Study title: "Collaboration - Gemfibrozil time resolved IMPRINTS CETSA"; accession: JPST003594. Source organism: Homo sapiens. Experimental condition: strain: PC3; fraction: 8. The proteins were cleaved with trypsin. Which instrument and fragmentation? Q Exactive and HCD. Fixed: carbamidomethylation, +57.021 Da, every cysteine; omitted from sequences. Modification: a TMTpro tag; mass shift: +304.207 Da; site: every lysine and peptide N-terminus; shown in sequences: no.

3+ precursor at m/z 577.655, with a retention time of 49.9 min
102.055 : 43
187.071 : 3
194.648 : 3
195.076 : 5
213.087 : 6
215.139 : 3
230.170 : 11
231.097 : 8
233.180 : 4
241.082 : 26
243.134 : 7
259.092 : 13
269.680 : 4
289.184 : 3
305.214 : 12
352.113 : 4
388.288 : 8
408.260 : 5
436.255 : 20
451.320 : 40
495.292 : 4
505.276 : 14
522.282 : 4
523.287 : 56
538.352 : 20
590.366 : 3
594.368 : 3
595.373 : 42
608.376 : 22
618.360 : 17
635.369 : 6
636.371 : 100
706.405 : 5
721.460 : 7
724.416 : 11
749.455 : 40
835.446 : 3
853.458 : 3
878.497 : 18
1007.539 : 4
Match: MSLIEEEGSK
Conf.: 0.99
Share of listed intensity explained: 91%; Bond coverage: 9 of 9; From protein: Glycogen phosphorylase, liver form (PYGL, P06737); Location: 429-438; Species: Homo sapiens; Neutral mass: 1729.943 Da
Peak labels:
b3+	636.371
b2+	523.287
imm(E)	102.055
y3+	595.373
b4+	749.455
y1+	451.320
int EE-H2O	241.082
a3+	608.376
y2+	538.352
b1+	436.255
b5+	878.497
b3-H2O+	618.360
b2-H2O+	505.276
int EE	259.092
cleaved tag	305.214
y4+	724.416
int EE-CO	231.097
int IE	243.134
a4+	721.460
y4-H2O+	706.405
a1+	408.260
a2+	495.292
y2++	269.680
b6+	1007.539
y5+	853.458
int EG	187.071
int IE-CO	215.139
y3-H2O++	289.184
y5-H2O+	835.446